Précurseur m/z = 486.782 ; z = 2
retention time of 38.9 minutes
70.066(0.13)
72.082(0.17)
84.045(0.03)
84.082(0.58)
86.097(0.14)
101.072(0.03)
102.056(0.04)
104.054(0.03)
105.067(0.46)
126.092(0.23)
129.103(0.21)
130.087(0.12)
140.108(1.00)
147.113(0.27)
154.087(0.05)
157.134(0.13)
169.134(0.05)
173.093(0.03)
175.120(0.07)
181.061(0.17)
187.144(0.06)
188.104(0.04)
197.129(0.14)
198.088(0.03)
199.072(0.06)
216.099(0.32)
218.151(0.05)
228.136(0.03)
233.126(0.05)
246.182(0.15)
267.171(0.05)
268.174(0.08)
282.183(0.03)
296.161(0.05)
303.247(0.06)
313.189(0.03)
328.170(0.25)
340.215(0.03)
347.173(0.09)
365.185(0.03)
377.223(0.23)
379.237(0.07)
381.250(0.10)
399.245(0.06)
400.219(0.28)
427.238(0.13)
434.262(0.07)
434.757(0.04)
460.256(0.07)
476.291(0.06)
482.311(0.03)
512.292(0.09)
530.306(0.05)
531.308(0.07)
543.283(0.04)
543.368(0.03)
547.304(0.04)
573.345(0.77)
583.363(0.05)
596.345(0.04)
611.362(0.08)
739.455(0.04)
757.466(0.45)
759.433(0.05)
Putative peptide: SQK(prop)PVMVK, 0.90
Mods: propionylation on K3
Matched intensity: 55%
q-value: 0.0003
Observed mass: 971.549 Da
Fragment annotation:
- imm(P), 70.066
- imm(V), 72.082
- imm(Q-NH3), 84.045
- imm(K-NH3), 84.082
- imm(Q), 101.072
- imm(M), 104.054
- y1-H2O, 129.103
- y1-NH3, 130.087
- y1, 147.113
- a2, 188.104
- b2-H2O, 198.088
- b2-NH3, 199.072
- b2, 216.099
- y2, 246.182
- internal-PVM, 328.170
- y3, 377.223
- y6++, 379.237
- internal-K(prop)PV, 381.250
- b3, 400.219
- internal-PVMV, 427.238
- y7-NH3++, 434.757
- y4, 476.291
- internal-K(prop)PVM, 512.292
- y5, 573.345
- b5, 596.345
- y6, 757.466

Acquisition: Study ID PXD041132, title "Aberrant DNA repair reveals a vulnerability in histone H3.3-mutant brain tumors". Source organism: Homo sapiens. Sample details: strain: U2OS; material: cells (histone gel bands from total extract). Protease used: trypsin. Recorded with HCD fragmentation (instrument: Q Exactive HF).